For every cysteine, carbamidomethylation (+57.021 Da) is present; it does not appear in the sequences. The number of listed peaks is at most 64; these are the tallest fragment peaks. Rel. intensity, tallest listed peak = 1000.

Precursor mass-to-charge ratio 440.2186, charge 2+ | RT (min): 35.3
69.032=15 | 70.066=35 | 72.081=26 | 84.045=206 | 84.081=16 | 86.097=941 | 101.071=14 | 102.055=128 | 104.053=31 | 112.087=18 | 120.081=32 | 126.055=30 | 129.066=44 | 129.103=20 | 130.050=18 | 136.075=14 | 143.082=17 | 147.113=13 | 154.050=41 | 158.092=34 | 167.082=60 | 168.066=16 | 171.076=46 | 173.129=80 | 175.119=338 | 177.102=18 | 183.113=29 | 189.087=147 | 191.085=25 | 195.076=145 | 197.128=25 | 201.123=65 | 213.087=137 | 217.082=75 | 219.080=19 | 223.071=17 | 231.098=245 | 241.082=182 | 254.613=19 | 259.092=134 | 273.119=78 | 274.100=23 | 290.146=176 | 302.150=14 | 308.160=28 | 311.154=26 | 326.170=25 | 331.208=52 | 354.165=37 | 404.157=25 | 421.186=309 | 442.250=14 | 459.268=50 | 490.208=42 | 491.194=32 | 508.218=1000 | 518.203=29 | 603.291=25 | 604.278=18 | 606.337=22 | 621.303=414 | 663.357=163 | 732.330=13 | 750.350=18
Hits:
1) SEGFQGVR (99%)
Chemical formula: C37H58N12O13
Calculated monoisotopic mass: 878.4246 Da
Precursor error: -2.3 ppm
Share of listed intensity explained: 22%
Cleavages seen: 5 of 7
Species: Segatella baroniae
Order not fixed by the main ion series: S1-E2, G6-V7
Annotation:
ion	m/z
y1	175.119
y3	331.208
y4	459.268
y5	606.337
y6	663.357
b2	217.082
b3	274.100
y1-NH3	158.092
a2	189.087
immonium V	72.081
immonium E-H2O	84.045
immonium Q	101.071
immonium E	102.055
immonium R-NH3	112.087
immonium F	120.081
Probably co-isolated: EELSMDR (2+, m/z 440.20): b2 259.092, y2 290.146, y3 421.186, y4 508.218, y5 621.303, y6 750.350

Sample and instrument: Origin (species): Segatella baroniae B14. Experimental condition: strain: B14; material: cells; medium: M2-B. The protein sample was treated with trypsin for digestion. Fragmentation by HCD; spectra measured on Q Exactive HF.